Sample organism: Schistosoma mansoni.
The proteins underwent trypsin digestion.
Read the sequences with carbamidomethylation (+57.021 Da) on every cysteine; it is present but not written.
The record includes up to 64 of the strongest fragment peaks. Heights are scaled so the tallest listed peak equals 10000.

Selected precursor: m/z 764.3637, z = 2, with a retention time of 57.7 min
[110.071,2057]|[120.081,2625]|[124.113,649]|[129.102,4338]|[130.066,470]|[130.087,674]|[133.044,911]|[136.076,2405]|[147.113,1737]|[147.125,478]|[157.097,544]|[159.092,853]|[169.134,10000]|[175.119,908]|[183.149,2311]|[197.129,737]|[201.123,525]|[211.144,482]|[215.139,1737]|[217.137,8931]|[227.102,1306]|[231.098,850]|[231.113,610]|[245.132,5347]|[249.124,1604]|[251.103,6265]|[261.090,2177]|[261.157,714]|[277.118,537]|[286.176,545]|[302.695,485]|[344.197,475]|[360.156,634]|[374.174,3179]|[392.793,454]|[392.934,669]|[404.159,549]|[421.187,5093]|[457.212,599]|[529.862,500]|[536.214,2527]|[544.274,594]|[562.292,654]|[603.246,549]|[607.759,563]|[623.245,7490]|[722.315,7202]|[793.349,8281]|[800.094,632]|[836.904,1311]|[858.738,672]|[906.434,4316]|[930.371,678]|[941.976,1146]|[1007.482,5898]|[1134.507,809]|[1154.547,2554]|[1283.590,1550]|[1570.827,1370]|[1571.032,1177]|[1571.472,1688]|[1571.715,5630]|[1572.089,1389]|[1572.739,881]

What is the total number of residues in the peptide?
The peptide has 13 residues.

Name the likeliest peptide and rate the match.
LMEFTLAVSDCNK
Probability: 0.99

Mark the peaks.
m/z 147.113: y1 +K
m/z 261.157: y2 +N
m/z 421.187: y3 +C
m/z 536.214: y4 +D
m/z 623.245: y5 +S
m/z 722.315: y6 +V
m/z 793.349: y7 +A
m/z 906.434: y8 +L
m/z 1007.482: y9 +T
m/z 1154.547: y10 +F
m/z 1283.590: y11 +E
m/z 245.132: b2 +LM
m/z 374.174: b3 +E
m/z 129.102: y1-H2O
m/z 130.087: y1-NH3
m/z 404.159: y3-NH3
m/z 217.137: a2
m/z 197.129: internal-TL-H2O
m/z 215.139: internal-TL
m/z 231.113: internal-FT-H2O
m/z 249.124: internal-FT
m/z 261.090: internal-ME
m/z 277.118: internal-EF
m/z 286.176: internal-TLA
m/z 120.081: Imm-F
m/z 133.044: Imm-C(cam)

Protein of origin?
Stress-induced-phosphoprotein 1 (G4VPU9), residues 188 to 200.

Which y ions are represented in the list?
y1, y2, y3, y4, y5, y6, y7, y8, y9, y10 and y11.